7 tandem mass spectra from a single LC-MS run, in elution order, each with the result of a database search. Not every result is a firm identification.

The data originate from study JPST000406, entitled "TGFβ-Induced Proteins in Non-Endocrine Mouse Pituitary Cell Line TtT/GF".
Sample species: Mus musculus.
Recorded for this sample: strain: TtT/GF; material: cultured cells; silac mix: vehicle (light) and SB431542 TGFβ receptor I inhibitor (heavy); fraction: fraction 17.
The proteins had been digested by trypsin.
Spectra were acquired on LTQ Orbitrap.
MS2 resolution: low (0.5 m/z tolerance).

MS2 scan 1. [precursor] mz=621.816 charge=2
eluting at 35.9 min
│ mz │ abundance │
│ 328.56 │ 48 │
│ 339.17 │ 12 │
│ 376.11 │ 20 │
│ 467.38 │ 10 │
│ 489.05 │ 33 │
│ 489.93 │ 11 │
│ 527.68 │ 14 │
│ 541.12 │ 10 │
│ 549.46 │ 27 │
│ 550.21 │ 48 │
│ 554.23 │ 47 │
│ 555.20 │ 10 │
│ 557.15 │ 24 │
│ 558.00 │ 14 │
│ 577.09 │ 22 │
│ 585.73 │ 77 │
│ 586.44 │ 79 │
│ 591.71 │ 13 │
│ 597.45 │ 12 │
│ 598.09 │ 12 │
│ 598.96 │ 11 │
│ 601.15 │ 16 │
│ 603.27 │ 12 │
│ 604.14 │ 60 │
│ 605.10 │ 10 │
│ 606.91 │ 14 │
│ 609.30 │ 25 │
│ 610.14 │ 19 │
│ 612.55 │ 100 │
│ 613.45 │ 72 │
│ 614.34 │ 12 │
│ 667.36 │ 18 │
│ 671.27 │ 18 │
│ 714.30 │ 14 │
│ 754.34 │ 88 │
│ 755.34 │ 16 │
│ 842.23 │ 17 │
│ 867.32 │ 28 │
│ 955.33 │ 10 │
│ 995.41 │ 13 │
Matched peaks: 339.17 -> y(3)+ +SAR[+6.0201]; 554.23 -> y(5)+ +SQ; 667.36 -> y(6)+ +L; 754.34 -> y(7)+ +S; 867.32 -> y(8)+ +I; 995.41 -> y(9)+ +Q; 376.11 -> b(3)+ +C[+57.0215]SQ; 489.05 -> b(4)+ +I; 671.27 -> b(6)-H2O+; 612.55 -> p-H2O++; 489.93 -> b(4)+ M+1; 555.20 -> y(5)+ M+1; 755.34 -> y(7)+ M+1
Candidate: C[+57.0215]SQISLSQSAR[+6.0201]
Estimated probability: 0.99
Calculated monoisotopic mass: 1241.6130 Da
Share of listed intensity explained: 37%
Order taken from the database: C1-S2, S7-Q8, S9-R11

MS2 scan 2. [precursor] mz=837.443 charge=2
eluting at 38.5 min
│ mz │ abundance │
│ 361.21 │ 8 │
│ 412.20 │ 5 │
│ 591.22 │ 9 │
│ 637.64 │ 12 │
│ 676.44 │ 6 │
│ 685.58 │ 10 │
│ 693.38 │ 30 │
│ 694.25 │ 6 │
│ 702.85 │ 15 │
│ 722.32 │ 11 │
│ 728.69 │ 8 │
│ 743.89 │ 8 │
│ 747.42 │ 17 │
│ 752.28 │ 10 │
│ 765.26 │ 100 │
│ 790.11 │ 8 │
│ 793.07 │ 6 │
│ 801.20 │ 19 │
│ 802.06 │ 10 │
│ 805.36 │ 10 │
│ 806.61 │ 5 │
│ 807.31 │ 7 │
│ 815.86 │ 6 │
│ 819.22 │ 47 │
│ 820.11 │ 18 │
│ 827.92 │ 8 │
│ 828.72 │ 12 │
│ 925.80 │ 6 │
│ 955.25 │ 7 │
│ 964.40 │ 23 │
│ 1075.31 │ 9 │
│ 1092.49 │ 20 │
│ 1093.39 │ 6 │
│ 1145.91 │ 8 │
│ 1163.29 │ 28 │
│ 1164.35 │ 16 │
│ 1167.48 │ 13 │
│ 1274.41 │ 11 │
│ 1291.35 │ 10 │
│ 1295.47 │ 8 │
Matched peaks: 361.21 -> y(3)+ +AHK[+6.0201]; 591.22 -> y(5)+ +TE; 722.32 -> y(6)+ +M; 964.40 -> y(8)+ +NQ; 1092.49 -> y(9)+ +Q; 702.85 -> y(12)++ +LQA; 793.07 -> y(14)-H2O++; 693.38 -> b(7)-NH3+; 807.31 -> b(8)-NH3+; 1167.48 -> b(11)-NH3+; 1295.47 -> b(12)-H2O+; 752.28 -> y(13)++ or b(14)-H2O++; 828.72 -> p-H2O++; 694.25 -> b(7)-NH3+ M+1; 1093.39 -> y(9)+ M+1
Candidate: AVVLQAQNQMTEAHK[+6.0201]
Estimated probability: 0.99
Calculated monoisotopic mass: 1672.8662 Da
Share of listed intensity explained: 32%
Order taken from the database: A1-V3, L4-A6, N8-Q9, T11-E12, A13-K15

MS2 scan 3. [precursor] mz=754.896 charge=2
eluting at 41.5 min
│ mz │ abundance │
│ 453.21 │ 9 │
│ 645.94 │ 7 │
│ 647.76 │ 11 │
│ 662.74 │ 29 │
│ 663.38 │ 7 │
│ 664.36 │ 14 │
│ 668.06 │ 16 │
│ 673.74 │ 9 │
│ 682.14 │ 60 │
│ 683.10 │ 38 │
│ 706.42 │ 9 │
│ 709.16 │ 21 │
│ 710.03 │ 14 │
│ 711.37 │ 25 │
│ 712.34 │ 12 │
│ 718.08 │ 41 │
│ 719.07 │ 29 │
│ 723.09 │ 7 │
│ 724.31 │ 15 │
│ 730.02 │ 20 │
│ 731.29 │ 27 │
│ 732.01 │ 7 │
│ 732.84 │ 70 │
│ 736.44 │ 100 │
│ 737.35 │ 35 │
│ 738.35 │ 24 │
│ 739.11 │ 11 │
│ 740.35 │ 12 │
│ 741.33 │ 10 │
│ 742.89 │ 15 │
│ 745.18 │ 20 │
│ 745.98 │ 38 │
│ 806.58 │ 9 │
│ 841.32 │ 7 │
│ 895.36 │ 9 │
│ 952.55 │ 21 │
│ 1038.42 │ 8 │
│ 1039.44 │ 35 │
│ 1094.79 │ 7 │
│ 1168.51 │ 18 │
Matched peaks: 453.21 -> y(3)+ +YHK[+6.0201]; 668.06 -> y(5)+ +SQ; 895.36 -> y(8)+ +GGL; 952.55 -> y(9)+ +G; 1039.44 -> y(10)+ +S; 1168.51 -> y(11)+ +E; 662.74 -> y(13)++ +GV; 841.32 -> b(10)+; 1038.42 -> b(12)-H2O+; 745.98 -> p-H2O++
Candidate: ALGVESGGGLSQYHK[+6.0201]
Estimated probability: 0.99
Calculated monoisotopic mass: 1507.7726 Da
Share of listed intensity explained: 22%
Order taken from the database: A1-L2, G3-V4, G8-L10, S11-Q12, Y13-K15

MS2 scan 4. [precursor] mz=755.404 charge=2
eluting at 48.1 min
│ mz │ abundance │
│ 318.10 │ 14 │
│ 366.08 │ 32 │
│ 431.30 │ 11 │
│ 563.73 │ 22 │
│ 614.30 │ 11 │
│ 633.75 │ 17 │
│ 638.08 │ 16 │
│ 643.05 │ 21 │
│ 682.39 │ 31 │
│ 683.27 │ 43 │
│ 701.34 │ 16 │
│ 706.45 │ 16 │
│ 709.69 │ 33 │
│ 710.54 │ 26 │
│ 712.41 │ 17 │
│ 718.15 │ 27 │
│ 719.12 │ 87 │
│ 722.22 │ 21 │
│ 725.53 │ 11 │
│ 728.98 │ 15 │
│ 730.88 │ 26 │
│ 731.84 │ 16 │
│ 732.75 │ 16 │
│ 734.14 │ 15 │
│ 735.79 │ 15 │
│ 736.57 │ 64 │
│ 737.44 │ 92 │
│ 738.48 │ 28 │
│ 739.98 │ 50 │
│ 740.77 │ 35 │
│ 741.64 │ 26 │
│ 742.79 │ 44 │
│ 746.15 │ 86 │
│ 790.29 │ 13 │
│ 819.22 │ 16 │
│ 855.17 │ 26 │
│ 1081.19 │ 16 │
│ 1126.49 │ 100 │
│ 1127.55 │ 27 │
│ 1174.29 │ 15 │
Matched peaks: 318.10 -> y(2)+ +HR[+6.0201]; 431.30 -> y(3)+ +I; 1126.49 -> y(9)+; 563.73 -> y(9)++; 614.30 -> y(10)++ +T; 366.08 -> b(5)-H2O+; 643.05 -> y(11)++ or y(5)+; 746.15 -> p-H2O++; 1127.55 -> y(9)+ M+1
Candidate: GPAGTPEC[+57.0215]PVLIHR[+6.0201]
Estimated probability: 0.75
Could also be: something else (prob. 0.25)

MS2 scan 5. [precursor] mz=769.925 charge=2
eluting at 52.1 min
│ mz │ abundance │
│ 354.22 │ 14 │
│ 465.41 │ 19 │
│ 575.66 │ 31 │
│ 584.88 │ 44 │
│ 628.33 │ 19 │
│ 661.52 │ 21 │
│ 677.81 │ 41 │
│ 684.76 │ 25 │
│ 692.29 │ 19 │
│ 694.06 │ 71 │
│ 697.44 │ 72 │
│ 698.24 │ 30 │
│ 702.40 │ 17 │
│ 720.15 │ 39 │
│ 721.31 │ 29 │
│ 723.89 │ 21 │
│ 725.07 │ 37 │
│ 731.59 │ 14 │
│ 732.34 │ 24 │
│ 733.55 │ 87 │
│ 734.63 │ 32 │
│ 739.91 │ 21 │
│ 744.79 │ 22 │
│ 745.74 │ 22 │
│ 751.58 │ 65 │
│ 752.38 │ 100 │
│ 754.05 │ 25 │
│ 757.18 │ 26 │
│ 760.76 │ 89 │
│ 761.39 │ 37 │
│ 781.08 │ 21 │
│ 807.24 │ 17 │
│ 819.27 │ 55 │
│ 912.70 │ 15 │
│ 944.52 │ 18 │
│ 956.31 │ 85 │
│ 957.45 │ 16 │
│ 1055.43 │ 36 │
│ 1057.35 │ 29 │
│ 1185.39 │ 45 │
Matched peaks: 354.22 -> y(3)+ +SNK[+6.0201]; 732.34 -> y(6)+ +HIQ; 819.27 -> y(7)+ +S; 956.31 -> y(8)+ +H; 1055.43 -> y(9)+ +V; 584.88 -> y(10)++ +L; 677.81 -> y(12)++ +AD; 720.15 -> b(7)+; 807.24 -> b(8)+ +S; 944.52 -> b(9)+ +H; 1057.35 -> b(10)+ +I; 1185.39 -> b(11)+ +Q; 692.29 -> a(7)+; 760.76 -> p-H2O++; 957.45 -> y(8)+ M+1
Candidate: ALADLVHSHIQSNK[+6.0201]
Estimated probability: 0.99
Calculated monoisotopic mass: 1537.8308 Da
Share of listed intensity explained: 39%
Order taken from the database: A1-L2, A3-D4, S12-K14

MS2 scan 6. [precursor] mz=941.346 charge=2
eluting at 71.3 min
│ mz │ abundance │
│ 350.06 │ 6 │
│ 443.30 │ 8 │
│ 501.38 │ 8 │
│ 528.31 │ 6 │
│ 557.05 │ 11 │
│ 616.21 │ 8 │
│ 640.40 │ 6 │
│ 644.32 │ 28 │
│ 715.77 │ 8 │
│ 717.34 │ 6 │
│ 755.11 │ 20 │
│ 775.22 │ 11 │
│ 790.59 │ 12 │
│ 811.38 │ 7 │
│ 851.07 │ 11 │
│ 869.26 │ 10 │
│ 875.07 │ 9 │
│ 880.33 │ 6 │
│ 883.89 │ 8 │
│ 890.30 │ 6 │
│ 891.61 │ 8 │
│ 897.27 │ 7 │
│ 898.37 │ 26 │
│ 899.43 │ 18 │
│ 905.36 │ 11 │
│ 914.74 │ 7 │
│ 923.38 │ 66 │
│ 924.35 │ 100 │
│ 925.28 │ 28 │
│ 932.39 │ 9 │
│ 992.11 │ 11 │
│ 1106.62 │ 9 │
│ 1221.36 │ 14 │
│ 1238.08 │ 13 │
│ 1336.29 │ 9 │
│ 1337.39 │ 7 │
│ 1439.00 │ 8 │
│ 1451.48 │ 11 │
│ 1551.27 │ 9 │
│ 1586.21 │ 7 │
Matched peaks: 443.30 -> y(3)+ +FDR[+6.0201]; 557.05 -> y(4)+ +N; 644.32 -> y(5)+ +S; 775.22 -> y(6)+ +M; 890.30 -> y(7)+ +D; 1221.36 -> y(10)+ +SDE; 1336.29 -> y(11)+ +D; 1451.48 -> y(12)+ +D; 790.59 -> y(13)++ +E; 883.89 -> y(14)++ +W; 992.11 -> b(8)+; 1238.08 -> b(10)+ +DM; 1586.21 -> b(13)+ +SNF; 717.34 -> y(12)-H2O++; 932.39 -> p-H2O++; 1337.39 -> y(11)+ M+1
Candidate: DWEDDSDEDMSNFDR[+6.0201]
Estimated probability: 0.99
Calculated monoisotopic mass: 1880.6738 Da
Share of listed intensity explained: 30%
Order taken from the database: S6-E8, D14-R15

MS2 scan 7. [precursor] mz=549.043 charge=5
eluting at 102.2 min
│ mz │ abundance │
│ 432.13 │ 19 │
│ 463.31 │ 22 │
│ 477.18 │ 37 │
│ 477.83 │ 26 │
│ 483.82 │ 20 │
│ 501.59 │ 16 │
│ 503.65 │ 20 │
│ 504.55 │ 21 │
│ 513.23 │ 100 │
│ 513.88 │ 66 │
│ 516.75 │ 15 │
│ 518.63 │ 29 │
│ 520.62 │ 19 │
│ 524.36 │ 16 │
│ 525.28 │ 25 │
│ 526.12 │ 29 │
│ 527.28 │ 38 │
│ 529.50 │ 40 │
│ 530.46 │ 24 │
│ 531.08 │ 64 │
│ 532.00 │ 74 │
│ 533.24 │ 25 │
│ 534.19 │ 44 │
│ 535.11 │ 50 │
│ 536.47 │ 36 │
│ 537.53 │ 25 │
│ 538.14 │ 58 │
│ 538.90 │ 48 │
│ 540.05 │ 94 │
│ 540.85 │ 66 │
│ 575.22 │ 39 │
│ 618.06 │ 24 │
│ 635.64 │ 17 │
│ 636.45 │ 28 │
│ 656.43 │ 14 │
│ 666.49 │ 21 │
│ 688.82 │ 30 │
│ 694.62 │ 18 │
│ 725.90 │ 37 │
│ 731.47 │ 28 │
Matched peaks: no ion series assigned
Candidate: none found